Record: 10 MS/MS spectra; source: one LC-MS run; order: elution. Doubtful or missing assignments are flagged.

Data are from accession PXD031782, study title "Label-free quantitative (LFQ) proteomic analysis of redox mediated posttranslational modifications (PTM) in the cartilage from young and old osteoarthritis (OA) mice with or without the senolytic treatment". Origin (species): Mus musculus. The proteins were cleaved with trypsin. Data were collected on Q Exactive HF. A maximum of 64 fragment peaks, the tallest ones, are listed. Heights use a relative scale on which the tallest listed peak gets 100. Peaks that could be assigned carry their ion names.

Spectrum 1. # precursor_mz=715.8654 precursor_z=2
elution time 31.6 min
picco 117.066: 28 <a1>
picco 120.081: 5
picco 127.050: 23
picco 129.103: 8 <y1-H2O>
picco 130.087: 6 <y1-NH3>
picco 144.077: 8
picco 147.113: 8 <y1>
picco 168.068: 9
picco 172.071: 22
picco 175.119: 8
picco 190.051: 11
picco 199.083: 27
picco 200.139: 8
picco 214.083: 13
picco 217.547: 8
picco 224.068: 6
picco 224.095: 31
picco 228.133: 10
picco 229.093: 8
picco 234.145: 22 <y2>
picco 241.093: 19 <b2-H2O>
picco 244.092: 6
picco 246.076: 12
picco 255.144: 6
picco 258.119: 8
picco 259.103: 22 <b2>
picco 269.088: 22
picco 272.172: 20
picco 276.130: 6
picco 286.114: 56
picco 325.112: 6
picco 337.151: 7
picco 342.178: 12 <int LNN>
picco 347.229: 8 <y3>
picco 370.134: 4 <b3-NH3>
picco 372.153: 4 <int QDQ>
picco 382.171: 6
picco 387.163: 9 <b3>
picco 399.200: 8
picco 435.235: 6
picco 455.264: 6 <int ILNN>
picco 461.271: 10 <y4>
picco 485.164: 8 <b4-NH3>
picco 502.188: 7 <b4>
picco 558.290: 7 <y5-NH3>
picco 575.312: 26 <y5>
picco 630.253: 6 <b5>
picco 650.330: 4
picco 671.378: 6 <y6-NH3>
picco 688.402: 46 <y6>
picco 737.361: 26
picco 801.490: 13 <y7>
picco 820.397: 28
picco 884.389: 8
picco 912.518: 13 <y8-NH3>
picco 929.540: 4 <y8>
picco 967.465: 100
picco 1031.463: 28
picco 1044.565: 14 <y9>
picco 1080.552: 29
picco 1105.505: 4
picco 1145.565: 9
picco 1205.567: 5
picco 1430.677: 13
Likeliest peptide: [+57.0215]-SNQDQILNNLSK
Est. probability: 70%

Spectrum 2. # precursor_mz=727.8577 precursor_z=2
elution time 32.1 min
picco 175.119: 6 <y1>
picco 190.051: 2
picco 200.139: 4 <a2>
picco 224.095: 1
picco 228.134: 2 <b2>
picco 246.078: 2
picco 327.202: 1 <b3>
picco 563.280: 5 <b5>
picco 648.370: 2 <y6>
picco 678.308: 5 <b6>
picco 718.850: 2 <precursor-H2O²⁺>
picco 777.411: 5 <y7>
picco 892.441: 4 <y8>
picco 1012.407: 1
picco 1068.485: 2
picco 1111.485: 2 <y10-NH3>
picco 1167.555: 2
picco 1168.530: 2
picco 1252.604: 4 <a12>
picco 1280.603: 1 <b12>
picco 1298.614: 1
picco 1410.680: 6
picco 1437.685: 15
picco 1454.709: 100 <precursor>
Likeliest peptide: NLVVDDETATSLR and a sodium ion in place of a proton (+21.982 Da), position not fixed by the fragments
Est. probability: 90%

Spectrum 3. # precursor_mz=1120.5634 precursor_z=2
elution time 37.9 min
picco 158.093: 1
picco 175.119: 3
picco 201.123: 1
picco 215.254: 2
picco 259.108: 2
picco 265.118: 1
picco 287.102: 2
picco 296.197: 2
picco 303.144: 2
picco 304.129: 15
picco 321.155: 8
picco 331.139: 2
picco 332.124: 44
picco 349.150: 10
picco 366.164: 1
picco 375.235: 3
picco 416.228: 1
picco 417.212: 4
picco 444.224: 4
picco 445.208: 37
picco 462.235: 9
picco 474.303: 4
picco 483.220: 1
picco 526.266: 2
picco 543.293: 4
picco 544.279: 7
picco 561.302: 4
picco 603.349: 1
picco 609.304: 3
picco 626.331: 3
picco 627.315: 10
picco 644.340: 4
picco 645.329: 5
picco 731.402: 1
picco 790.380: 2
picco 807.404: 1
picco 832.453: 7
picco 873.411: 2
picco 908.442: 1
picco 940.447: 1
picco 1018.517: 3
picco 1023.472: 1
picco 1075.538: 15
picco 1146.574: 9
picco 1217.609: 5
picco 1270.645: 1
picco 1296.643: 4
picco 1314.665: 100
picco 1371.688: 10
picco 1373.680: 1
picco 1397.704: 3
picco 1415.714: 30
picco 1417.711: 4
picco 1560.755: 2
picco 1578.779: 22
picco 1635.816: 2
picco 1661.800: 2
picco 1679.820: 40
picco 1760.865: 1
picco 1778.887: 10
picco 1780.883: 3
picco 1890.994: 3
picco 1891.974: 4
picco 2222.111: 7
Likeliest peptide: unassigned

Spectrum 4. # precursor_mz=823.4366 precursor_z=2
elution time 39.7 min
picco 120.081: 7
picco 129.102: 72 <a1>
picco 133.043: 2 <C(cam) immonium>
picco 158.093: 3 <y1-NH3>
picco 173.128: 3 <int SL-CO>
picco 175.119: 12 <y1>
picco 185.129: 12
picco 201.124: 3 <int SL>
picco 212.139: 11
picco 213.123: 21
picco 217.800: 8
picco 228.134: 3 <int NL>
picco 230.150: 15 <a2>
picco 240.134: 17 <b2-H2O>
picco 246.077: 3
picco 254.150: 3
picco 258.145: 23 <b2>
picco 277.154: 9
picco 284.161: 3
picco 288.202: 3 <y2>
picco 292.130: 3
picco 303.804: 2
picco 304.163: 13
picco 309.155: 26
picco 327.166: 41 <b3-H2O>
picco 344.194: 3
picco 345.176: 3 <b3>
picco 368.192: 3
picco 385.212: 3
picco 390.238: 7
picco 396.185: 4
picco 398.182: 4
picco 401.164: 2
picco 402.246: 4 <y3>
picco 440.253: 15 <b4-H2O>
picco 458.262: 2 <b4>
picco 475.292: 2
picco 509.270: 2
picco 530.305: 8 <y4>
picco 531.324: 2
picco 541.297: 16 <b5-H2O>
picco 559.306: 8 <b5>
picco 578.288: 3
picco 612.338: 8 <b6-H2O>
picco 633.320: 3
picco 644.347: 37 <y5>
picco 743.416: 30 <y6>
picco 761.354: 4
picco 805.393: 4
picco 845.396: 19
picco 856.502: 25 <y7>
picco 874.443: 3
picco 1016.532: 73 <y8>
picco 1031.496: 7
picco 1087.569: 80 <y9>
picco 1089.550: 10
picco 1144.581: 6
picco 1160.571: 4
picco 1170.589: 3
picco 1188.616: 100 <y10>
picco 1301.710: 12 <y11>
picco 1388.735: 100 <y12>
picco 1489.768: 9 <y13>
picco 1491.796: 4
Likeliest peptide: [+57.0215]-VTSLTAC[+57.0215]LVNQNLR
Est. probability: 85%
Cleavages seen: 13 of 13 | Order not fixed by the main ion series: none

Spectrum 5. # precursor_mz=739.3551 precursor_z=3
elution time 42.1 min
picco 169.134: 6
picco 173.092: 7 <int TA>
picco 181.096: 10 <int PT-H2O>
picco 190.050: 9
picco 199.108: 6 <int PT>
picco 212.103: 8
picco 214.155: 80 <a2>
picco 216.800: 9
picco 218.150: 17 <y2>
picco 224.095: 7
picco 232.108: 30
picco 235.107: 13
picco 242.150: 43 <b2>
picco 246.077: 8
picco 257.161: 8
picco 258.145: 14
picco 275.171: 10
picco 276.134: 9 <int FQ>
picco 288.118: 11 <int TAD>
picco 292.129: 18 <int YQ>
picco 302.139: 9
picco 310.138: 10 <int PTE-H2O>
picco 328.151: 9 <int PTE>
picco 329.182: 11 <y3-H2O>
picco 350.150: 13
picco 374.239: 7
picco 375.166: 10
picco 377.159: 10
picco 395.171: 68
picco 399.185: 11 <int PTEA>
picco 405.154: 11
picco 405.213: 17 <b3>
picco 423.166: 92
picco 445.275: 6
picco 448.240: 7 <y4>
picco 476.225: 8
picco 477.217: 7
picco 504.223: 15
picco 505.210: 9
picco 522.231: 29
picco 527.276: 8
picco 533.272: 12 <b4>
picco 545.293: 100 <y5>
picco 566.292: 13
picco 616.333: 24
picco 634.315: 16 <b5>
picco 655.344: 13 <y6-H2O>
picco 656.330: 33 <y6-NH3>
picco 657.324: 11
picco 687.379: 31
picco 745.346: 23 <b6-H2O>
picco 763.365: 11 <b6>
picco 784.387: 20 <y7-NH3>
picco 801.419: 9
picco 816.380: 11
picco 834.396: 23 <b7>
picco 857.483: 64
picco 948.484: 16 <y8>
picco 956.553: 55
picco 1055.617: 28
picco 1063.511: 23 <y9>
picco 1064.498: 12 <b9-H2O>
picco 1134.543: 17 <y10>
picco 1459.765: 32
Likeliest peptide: [+57.0215]-ALYQTEAFTADFQQPTEAK
Est. probability: 75%

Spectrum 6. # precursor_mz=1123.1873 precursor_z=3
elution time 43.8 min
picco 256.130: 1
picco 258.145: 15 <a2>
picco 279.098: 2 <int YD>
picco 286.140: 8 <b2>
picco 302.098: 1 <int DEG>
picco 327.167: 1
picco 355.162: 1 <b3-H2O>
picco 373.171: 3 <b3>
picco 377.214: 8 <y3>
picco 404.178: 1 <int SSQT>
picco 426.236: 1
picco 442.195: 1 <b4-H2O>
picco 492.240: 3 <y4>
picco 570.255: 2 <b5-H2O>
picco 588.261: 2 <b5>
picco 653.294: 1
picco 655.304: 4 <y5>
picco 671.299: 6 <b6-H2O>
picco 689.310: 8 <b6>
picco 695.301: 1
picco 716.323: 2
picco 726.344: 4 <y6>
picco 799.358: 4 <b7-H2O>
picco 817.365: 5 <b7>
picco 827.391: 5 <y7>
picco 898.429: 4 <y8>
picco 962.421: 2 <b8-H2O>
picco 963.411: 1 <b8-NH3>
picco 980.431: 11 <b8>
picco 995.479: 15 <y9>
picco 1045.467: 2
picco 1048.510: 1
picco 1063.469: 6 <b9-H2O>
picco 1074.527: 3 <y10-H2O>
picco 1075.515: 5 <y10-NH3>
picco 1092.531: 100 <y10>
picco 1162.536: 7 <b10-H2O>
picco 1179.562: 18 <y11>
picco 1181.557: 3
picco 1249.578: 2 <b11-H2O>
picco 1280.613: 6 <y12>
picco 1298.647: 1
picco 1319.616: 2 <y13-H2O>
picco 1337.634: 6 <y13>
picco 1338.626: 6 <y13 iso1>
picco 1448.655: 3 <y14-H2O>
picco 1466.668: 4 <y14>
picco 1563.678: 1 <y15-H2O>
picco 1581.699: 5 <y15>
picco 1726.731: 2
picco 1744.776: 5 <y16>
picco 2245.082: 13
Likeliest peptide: [+57.0215]-DLSSQTQYTVSVSAVYDEGTSPPATAYDTTR
Est. probability: 70%

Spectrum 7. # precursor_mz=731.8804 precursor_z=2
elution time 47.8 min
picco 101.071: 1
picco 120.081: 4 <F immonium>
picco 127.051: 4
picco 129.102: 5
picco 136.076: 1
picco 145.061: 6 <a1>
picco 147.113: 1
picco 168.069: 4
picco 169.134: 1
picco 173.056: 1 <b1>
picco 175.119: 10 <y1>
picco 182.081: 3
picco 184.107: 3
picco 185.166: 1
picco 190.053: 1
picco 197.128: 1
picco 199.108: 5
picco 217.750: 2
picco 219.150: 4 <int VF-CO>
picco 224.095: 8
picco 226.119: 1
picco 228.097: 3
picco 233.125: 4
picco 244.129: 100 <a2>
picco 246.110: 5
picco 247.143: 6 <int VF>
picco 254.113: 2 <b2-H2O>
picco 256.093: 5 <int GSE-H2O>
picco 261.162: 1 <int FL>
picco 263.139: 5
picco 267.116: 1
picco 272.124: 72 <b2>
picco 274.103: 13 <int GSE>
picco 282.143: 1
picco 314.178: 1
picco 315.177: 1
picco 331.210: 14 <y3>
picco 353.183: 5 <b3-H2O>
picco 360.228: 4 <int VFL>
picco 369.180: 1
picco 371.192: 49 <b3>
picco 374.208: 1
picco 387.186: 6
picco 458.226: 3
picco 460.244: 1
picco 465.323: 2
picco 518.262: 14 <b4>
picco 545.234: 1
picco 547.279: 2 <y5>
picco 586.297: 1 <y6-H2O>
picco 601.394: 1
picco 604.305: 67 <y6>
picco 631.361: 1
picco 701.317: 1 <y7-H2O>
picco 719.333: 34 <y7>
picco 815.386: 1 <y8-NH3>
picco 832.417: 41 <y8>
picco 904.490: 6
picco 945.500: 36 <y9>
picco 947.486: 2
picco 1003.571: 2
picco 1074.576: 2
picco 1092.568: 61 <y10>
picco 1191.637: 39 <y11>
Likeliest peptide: [+57.0215]-DVVFLIDGSEGVR
Est. probability: 85%
Cleavages seen: 10 of 12 | Order not fixed by the main ion series: S9-E10, G11-V12

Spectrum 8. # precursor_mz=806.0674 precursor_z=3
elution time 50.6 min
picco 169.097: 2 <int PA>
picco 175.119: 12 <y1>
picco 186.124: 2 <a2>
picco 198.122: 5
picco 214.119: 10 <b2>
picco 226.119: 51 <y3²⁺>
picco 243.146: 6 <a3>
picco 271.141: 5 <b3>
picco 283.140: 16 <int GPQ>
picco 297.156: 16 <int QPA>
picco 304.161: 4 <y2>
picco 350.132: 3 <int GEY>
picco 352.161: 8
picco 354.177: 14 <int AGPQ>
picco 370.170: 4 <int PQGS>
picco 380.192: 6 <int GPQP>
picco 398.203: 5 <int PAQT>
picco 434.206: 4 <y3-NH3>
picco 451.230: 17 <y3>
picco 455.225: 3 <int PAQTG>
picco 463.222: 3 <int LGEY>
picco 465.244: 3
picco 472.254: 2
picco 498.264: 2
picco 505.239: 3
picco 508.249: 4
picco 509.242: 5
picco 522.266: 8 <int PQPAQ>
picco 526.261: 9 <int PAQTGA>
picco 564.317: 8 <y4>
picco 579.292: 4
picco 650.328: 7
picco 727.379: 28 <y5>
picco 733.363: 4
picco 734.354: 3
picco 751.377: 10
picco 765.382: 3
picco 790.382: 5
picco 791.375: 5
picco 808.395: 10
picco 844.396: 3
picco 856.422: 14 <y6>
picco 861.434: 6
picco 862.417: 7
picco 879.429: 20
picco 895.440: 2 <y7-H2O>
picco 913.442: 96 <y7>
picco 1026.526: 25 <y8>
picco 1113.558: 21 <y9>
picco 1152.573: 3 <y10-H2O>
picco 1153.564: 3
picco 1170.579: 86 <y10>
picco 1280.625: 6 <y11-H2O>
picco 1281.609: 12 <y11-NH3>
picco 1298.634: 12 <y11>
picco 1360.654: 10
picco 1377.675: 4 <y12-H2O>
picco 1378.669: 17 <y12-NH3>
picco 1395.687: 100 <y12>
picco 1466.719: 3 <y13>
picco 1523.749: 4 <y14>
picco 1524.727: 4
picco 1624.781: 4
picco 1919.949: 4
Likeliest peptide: [+43.0058]-VAGPQPAQTGAPQGSLGEYLFER
Est. probability: 85%
Cleavages seen: 16 of 22 | Order not fixed by the main ion series: V1-A2, P4-T9

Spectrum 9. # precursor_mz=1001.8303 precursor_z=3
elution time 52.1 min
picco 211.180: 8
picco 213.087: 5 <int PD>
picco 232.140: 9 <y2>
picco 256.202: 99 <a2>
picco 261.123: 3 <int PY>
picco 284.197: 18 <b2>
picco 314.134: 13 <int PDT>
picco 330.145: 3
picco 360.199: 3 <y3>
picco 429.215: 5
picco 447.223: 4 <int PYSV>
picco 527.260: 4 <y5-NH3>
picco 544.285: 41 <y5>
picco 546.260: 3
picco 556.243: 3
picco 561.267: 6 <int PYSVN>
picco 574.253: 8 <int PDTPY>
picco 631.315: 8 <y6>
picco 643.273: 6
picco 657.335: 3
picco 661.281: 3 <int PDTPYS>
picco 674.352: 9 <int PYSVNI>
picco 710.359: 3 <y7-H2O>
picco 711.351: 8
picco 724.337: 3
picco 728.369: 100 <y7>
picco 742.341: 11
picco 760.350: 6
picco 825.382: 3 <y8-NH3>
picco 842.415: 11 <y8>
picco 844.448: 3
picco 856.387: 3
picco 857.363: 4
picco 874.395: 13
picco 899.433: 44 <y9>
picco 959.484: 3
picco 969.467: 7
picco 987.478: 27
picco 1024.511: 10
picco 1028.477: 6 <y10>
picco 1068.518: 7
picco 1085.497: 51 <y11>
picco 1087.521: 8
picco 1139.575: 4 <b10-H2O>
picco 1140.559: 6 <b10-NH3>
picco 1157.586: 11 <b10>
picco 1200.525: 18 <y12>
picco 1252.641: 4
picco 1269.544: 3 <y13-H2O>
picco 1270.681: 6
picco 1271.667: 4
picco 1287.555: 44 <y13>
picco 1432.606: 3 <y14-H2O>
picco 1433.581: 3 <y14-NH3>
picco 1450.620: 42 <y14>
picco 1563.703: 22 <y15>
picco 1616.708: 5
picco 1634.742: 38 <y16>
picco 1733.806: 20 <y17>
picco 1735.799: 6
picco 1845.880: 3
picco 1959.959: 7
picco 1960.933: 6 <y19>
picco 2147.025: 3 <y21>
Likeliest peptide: [+57.0215]-LIPDTPYSVNIVALYSDGEGNPSPSQGR
Est. probability: 45%

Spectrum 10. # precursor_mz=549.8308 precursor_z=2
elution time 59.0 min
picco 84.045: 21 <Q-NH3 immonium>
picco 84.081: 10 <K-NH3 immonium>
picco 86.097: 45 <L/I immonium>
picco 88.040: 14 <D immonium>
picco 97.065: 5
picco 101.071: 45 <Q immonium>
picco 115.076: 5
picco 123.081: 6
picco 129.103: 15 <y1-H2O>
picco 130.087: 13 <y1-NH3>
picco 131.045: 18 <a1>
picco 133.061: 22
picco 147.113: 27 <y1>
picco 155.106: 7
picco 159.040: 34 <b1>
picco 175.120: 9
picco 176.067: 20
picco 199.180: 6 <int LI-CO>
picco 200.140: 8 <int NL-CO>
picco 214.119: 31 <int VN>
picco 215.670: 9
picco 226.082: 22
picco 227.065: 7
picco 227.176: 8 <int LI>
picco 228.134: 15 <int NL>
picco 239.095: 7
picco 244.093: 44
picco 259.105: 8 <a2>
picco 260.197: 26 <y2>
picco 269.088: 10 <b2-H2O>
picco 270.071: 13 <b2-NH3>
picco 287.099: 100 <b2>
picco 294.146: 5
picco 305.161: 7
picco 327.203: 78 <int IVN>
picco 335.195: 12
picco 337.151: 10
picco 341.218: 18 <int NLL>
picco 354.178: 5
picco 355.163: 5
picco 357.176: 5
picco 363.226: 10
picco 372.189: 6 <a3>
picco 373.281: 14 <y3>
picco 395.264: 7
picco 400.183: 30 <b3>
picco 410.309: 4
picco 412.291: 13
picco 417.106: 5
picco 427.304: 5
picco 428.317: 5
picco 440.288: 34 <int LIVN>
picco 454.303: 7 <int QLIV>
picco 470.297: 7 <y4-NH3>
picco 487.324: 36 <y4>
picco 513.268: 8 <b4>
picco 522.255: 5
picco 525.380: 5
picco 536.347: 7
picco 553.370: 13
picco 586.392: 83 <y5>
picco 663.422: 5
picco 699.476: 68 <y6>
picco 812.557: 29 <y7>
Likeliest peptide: [+43.0058]-DQLIVNLLK
Est. probability: 85%
Cleavages seen: 8 of 8 | Order not fixed by the main ion series: none